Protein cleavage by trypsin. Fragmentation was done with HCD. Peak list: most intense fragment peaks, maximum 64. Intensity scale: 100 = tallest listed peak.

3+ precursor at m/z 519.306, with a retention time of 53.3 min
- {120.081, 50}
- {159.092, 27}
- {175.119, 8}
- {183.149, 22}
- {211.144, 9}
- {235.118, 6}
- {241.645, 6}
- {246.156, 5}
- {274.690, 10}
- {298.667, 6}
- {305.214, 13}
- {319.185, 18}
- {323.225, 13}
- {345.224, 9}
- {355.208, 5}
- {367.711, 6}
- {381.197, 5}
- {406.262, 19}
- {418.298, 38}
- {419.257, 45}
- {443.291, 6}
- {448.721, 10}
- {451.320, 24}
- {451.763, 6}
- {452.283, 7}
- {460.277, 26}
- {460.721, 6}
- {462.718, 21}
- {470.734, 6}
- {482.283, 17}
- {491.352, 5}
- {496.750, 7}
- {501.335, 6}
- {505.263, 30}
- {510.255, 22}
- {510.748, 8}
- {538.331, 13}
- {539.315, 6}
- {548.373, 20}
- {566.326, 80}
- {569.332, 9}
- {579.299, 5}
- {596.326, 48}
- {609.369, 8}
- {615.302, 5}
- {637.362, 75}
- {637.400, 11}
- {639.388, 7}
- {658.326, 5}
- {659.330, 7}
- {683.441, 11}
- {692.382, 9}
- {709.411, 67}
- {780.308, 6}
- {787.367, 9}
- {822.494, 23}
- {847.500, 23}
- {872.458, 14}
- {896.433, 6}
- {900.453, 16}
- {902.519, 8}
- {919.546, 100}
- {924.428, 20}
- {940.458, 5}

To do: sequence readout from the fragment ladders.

With a charge of 3+, the precursor at m/z 519.306 amounts to 1554.896 Da as a neutral molecule.

The y series goes from the C-terminus, and its starting value is water plus a proton (19.018):
y1 175.119: +156.101 = R
y2 246.156: +71.037 = A
y3 345.224: +99.068 = V
y4 482.283: +137.059 = H
y5 596.326: +114.043 = N
y6 709.411: +113.085 = L/I
y7 822.494: +113.083 = L/I
y8 919.546: +97.052 = P
Taking the last y ion from MH+ leaves 636.36 = an unread stretch

b ladder as read from the N-terminus, with a proton (1.007) as the base:
b1 419.257: +418.250 = N with the terminal +304.21
b2 566.326: +147.069 = F
b3 637.362: +71.036 = A
b5 847.500: +210.138 = tentatively L/I + P, order unknown

Answer: the peptide is [TMTpro]-NFAPIINHVAR, with calculated mass 1554.896 Da. Note that the steps do not separate L from I.

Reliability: 99%
Peaks accounted for: 120.08 Imm-F, 175.12 y1, 183.15 PI-CO internal, 211.14 PI internal, 241.65 y4++, 246.16 y2, 298.67 y5++, 305.21 whole tag, 345.22 y3, 355.21 y6++, 419.26 b1, 451.76 y8-NH3++, 460.28 y8++, 482.28 y4, 538.33 a2, 566.33 b2, 569.33 y10++, 579.30 y5-NH3, 596.33 y5, 609.37 a3, 637.36 b3, 692.38 y6-NH3, 709.41 y6, 822.49 y7, 847.50 b5, 902.52 y8-NH3, 919.55 y8